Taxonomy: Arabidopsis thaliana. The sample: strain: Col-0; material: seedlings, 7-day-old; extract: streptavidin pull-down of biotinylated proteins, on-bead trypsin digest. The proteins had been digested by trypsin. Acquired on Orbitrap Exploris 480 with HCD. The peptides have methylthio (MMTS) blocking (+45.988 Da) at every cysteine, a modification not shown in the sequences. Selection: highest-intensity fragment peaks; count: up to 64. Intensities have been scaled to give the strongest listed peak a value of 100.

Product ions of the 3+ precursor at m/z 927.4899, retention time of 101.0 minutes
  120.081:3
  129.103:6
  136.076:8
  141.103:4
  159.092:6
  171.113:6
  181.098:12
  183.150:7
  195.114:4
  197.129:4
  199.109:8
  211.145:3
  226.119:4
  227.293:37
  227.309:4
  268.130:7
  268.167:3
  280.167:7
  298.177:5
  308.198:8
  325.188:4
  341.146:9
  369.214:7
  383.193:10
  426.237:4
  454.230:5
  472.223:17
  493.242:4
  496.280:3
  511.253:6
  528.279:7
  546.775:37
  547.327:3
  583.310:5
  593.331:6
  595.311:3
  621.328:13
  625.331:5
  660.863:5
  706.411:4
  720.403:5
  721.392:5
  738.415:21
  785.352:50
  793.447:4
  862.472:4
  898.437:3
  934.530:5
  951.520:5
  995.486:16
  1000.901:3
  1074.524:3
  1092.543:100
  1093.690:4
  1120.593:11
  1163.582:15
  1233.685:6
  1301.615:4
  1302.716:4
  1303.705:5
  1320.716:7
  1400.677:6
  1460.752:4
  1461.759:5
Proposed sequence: IGAATNPIPVADISPTVAPPIPSEPMN[Ammonia-loss]K
Reliability: 70%
Other candidates: anything else, probability 30%
Observed mass: 2779.448 Da
Interpreted peaks:
y10: 1092.54
y7: 785.35
y10²⁺: 546.78
b8: 738.42
y4: 472.22
y9: 995.49
y11: 1163.58
internal-PPIPSE: 621.33
internal-PT-H2O: 181.10
b12: 1120.59
internal-PVAD: 383.19
internal-PT: 199.11
internal-PIP: 308.20
b6: 528.28
internal-ISP-H2O: 280.17
internal-PI-CO: 183.15
internal-PTVA: 369.21
b14: 1320.72
internal-PIPVAD: 593.33
b13: 1233.69
b6-NH3: 511.25
b2: 171.11
y1-H2O: 129.10
internal-ISP: 298.18
y14 13C: 1461.76
b8-H2O: 720.40
b7: 625.33
internal-PVADIS: 583.31
b8-NH3: 721.39
b10: 934.53
internal-TNPI: 426.24
b14-H2O: 1302.72
internal-NPI: 325.19
y14: 1460.75
internal-PV: 197.13
y2-H2O: 226.12
internal-PP: 195.11
internal-PI: 211.15
internal-PVA: 268.17
internal-PVADI: 496.28
y8: 898.44
y10-H2O: 1074.52